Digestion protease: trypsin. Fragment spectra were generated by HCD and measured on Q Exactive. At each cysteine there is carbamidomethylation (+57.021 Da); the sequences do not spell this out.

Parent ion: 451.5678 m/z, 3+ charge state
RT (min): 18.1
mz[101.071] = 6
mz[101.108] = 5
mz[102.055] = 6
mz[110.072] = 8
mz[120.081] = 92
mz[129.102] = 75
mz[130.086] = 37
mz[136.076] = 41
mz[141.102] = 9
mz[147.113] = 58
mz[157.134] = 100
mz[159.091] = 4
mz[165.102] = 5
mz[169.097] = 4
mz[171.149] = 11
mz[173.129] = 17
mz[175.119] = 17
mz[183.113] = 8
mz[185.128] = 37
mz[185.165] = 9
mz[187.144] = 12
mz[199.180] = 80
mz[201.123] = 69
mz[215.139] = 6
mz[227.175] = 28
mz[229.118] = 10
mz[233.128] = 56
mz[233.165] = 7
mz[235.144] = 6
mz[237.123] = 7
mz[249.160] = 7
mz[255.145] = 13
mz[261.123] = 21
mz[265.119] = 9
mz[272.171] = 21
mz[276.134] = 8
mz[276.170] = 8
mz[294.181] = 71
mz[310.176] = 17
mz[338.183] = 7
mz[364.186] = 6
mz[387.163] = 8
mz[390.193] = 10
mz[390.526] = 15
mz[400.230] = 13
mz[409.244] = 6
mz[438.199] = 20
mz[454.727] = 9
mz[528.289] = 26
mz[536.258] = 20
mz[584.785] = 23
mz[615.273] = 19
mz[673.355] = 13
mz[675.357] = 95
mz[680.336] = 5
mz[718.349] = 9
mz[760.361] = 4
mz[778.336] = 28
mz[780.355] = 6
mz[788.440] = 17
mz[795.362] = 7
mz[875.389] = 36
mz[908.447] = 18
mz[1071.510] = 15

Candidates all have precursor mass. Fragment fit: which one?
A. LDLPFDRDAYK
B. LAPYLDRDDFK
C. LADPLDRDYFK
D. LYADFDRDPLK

B, sequence LAPYLDRDDFK. Number of matched b and y ions: 3 for A, 11 for B, 4 for C and 1 for D.

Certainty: very high, 99%
Assigned peaks: {"101.11": "Imm-K", "120.08": "Imm-F", "129.10": "y(1)-H2O", "130.09": "y(1)-NH3", "136.08": "Imm-Y", "147.11": "y(1)", "157.13": "a(2)", "185.13": "b(2)", "276.17": "y(2)-H2O", "294.18": "y(2)", "387.16": "int(DRD)", "390.19": "y(9)³⁺", "454.73": "y(7)²⁺", "536.26": "y(8)²⁺", "584.79": "y(9)²⁺", "673.36": "b(6)", "680.34": "y(5)", "760.36": "int(PYLDRD)", "778.34": "y(6)-NH3", "795.36": "y(6)", "908.45": "y(7)", "1071.51": "y(8)"}